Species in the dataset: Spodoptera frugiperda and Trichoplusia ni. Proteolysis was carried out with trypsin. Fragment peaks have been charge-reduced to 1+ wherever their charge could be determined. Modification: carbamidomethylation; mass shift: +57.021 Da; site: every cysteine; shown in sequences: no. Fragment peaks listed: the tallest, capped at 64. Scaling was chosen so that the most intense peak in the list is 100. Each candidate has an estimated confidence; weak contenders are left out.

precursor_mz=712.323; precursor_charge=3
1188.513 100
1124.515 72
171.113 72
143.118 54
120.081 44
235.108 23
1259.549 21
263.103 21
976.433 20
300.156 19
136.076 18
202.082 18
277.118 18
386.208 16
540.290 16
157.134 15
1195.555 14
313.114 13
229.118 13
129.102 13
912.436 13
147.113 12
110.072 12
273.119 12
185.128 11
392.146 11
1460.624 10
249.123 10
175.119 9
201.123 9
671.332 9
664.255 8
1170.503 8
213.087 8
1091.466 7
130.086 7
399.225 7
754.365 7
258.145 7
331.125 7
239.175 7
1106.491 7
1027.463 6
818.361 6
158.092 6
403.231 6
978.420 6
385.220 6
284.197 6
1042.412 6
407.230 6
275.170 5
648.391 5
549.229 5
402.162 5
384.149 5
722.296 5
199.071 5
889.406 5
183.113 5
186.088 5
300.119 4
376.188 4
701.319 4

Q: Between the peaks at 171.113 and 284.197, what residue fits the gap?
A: A gap of 113.084 fits leucine or isoleucine (L/I), residue mass 113.084.

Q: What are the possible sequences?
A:
* VALDFESNAPDSAM[Oxidation]MHQQK [fairly confident, 95%]

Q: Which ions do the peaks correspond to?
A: y10 1188.513 | y10-CH4SO 1124.515 | b2 171.113 | a2 143.118 | immonium F 120.081 | int(DF-CO) 235.108 | y11 1259.549 | int(DF) 263.103 | y8 976.433 | int(ALD) 300.156 | int(SN) 202.082 | int(FE) 277.118 | y3-NH3 386.208 | y4 540.290 | int(AL-CO) 157.134 | y11-CH4SO 1195.555 | int(ESN-H2O) 313.114 | int(LD) 229.118 | y1-H2O 129.102 | y8-CH4SO 912.436 | y1 147.113 | immonium H 110.072 | int(SNA) 273.119 | int(AL) 185.128 | int(DFE) 392.146 | y13 1460.624 | int(FE-CO) 249.123 | int(LD-CO) 201.123 | y5 671.332 | y10-H2O 1170.503 | int(PD) 213.087 | y9 1091.466 | y1-NH3 130.086 | b4 399.225 | y6-CH4SO 754.365 | y2-NH3 258.145 | int(ESN) 331.125 | b10-NH3 1027.463 | y6 818.361 | int(NA-CO) 158.092 | y3 403.231 | y3-H2O 385.220 | b3 284.197 | y2 275.170 | int(ESNA) 402.162 | y13-NH3++ 722.296 | y7 889.406 | int(NA) 186.088 | int(PDS) 300.119 | int(LDF) 376.188

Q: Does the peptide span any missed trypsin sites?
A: None were missed.

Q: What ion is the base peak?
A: The signal at m/z 1188.513 corresponds to y10, namely the last 10 residues (PDSAMMHQQK), charge 1+.

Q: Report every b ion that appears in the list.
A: b2, b3 and b4.